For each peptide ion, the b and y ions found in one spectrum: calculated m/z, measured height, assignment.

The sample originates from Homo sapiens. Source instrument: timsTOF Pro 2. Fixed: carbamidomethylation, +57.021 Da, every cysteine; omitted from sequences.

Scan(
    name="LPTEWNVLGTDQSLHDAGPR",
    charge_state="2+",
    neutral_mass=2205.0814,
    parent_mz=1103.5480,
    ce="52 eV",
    productMz=np.array([400.230,515.257,652.316,741.357,840.425,980.491,1095.518,1226.605,1253.587,1366.671]),
    relInt=np.array([98,71,52,46,98,77,78,100,21,57]),
    ion=["y4","y5","y6","b6","b7","y9","y10","b11","y12","y13"]
)

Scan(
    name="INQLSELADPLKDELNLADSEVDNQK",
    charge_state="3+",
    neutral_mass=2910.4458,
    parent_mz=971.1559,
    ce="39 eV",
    productMz=np.array([356.193,389.214,469.277,504.241,556.309,673.333,685.352,719.383,732.352,783.904,798.436,819.384,840.446,869.473,897.468,934.411,954.010,964.484,984.500,1005.448,1021.997,1057.516,1114.058,1118.532,1178.579,1222.095,1232.575,1278.637,1319.148]),
    relInt=np.array([31,44,43,70,22,36,36,61,31,27,100,30,33,20,88,10,40,38,12,31,24,34,42,30,51,30,34,36,30]),
    ion=["b3","y3","b4","y4","b5","y12++","b6","b13++","y6","b14++","b7","y7","b15++","b8","b16++","y8","b17++","y17++","b9","y9","y18++","y19++","y20++","y10","y21++","y22++","y11","y23++","b24++"]
)

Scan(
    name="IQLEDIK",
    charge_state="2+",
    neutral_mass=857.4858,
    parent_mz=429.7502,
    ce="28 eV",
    productMz=np.array([375.224,484.277,504.266,599.304,617.350,745.409]),
    relInt=np.array([100,68,47,57,9,78]),
    ion=["y3","b4","y4","b5","y5","y6"]
)

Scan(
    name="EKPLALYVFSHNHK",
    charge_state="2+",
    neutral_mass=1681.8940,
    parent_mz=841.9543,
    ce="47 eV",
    productMz=np.array([355.198,398.215,535.274,622.306,769.374,815.466,868.442,1031.506,1061.603,1144.590]),
    relInt=np.array([75,100,62,70,34,45,92,77,21,28]),
    ion=["b3","y3","y4","y5","y6","b7","y7","y8","b9","y9"]
)

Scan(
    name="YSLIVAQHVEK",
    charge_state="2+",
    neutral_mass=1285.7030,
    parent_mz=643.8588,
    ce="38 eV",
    productMz=np.array([364.187,375.224,477.271,512.283,640.341,647.376,711.378,775.435,810.447,912.494,923.531,1036.615,1123.647]),
    relInt=np.array([30,43,35,100,45,42,93,54,85,49,59,34,24]),
    ion=["b3","y3","b4","y4","y5","b6","y6","b7","y7","b8","y8","y9","y10"]
)

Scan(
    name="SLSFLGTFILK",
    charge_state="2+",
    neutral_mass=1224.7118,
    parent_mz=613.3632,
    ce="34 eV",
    productMz=np.array([548.308,621.397,678.419,791.503,938.571,1025.603]),
    relInt=np.array([72,53,43,50,49,100]),
    ion=["b5","y5","y6","y7","y8","y9"]
)

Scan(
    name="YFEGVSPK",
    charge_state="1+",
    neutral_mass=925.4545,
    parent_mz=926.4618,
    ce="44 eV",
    productMz=np.array([244.166,331.198,440.182,487.287,616.330]),
    relInt=np.array([63,86,54,100,66]),
    ion=["y2","y3","b3","y5","y6"]
)

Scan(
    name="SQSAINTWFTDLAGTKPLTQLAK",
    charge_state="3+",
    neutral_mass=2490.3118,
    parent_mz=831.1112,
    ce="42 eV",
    productMz=np.array([374.167,459.293,487.251,560.340,620.885,673.424,678.398,728.922,770.477,802.456,1003.041,1056.641,1059.583,1127.678,1137.592,1138.618,1355.789,1435.685,1456.837]),
    relInt=np.array([35,36,40,90,52,27,39,48,45,41,43,26,100,16,52,38,5,16,12]),
    ion=["b4","y4","b5","y5","y12++","y6","y13++","y14++","y7","y15++","y18++","y10","y19++","y11","b21++","y21++","y13","b13","y14"]
)

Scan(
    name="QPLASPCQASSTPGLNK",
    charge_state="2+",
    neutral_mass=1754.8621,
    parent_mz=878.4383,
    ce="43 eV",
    productMz=np.array([339.203,497.272,528.314,716.394,803.426,874.463,1002.521,1162.552,1259.605,1346.637]),
    relInt=np.array([8,90,60,59,59,63,58,100,53,61]),
    ion=["b3","b5","y5","y7","y8","y9","y10","y11","y12","y13"]
)